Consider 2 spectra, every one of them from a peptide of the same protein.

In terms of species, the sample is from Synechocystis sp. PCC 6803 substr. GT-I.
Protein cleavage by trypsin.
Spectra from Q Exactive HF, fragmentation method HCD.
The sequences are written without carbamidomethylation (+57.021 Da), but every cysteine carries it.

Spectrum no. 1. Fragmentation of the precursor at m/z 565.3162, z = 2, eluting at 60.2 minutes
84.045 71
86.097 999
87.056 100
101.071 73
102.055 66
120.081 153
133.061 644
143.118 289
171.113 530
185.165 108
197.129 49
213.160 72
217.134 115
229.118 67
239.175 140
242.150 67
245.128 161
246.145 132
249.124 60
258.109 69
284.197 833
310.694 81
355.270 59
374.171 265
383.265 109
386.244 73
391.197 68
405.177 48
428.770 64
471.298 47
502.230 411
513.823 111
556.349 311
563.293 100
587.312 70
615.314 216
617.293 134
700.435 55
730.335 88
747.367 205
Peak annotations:
133.061: y1 +N
246.145: y2 +L
747.367: y6
171.113: b2 +AV
284.197: b3 +I
383.265: b4 +V
229.118: y2-NH3
730.335: y6-NH3
143.118: a2
355.270: a4
185.165: internal VI-CO
197.129: internal VP
213.160: internal VI
217.134: internal PF-CO
242.150: internal QL
245.128: internal PF
258.109: internal EQ
374.171: internal PFE
405.177: internal FEQ
502.230: internal PFEQ
615.314: internal PFEQL
84.045: imm E-H2O
86.097: imm L/I
87.056: imm N
101.071: imm Q
102.055: imm E
120.081: imm F
Ranked matches: {"AVIVPFEQLN": "confident, 99%"}

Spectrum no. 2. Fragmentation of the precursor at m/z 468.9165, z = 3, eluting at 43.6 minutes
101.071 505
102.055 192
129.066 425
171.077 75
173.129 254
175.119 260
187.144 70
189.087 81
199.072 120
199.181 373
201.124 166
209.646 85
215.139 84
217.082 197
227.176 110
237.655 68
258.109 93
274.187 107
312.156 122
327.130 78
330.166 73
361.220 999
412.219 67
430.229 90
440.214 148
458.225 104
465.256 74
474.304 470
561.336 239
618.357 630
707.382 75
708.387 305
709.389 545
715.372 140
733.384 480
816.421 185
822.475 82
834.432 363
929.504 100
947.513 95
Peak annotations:
175.119: y1 +R
274.187: y2 +V
361.220: y3 +S
474.304: y4 +I
237.655: y4^2
561.336: y5 +S
618.357: y6 +G
733.384: y7 +N(+0.98)
834.432: y8 +T
947.513: y9 +L
129.066: b2 +GA
258.109: b3 +E
458.225: b5 +SL
715.372: y7-H2O
816.421: y8-H2O
929.504: y9-H2O
465.256: y9-H2O^2
327.130: b4-H2O
440.214: b5-H2O
101.071: a2
430.229: a5
173.129: internal SL-CO
187.144: internal LT-CO
189.087: internal ES-CO
199.072: internal ES-H2O
199.181: internal LL-CO
201.124: internal SL
215.139: internal LT
217.082: internal ES
227.176: internal LL
312.156: internal ESL-H2O
330.166: internal ESL
102.055: imm E
Ranked matches: {"GAESLLTN(+0.98)GSISVR": "confident, 99%"}

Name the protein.
Phycobilisome 32.1 kDa linker polypeptide, phycocyanin-associated, rod 1 (cpcC1, P73203).

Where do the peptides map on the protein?
GAESLLTNGSISVR (57-70), AVIVPFEQLN (260-269).

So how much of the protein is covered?
8% of the sequence (24 out of 291 residues).